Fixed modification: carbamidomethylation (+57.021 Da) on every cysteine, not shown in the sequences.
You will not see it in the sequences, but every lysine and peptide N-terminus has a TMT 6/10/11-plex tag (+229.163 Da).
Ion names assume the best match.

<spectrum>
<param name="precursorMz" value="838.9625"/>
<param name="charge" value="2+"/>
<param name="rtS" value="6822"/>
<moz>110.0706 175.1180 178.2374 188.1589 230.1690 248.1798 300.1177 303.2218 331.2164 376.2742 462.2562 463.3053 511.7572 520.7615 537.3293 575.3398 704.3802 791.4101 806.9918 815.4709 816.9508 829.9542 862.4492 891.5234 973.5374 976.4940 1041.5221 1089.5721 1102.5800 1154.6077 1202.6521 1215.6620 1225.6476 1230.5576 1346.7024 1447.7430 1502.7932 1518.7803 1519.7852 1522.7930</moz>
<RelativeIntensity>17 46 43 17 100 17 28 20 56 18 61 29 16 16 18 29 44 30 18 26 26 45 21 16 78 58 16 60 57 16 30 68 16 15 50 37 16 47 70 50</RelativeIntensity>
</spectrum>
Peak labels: y1 +R = 175.1180, y8 = 815.4709, y10 +SA = 973.5374, y11 +E = 1102.5800, y12 +L = 1215.6620, y13 +M = 1346.7024, b1 +T = 331.2164, b2 +M = 462.2562, b3 +L = 575.3398, b4 +E = 704.3802, b5 +S = 791.4101, b6 +A = 862.4492, b8 +GG = 976.4940, b9 +L = 1089.5721, b10 +I = 1202.6521, b13 +QTA = 1502.7932, a1 = 303.2218, precursor-H2O^2+ = 829.9542, tag ion = 230.1690
Possible sequences:
#1 TMLESAGGLIQTAR	almost certain
Molecular formula: C68[13C]4H126N19[15N]O23S
Theoretical neutral mass: 1675.9130 Da
Error: -1.5 ppm
Explained intensity: 62%
Cleavages seen: 10 of 13
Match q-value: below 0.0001
Species: Felis catus
Order not fixed by the main ion series: Q11-A13

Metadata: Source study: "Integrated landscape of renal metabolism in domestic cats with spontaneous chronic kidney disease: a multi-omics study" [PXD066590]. Source species: Felis catus. Protein cleavage by trypsin. The measurements were made on Orbitrap Fusion Lumos.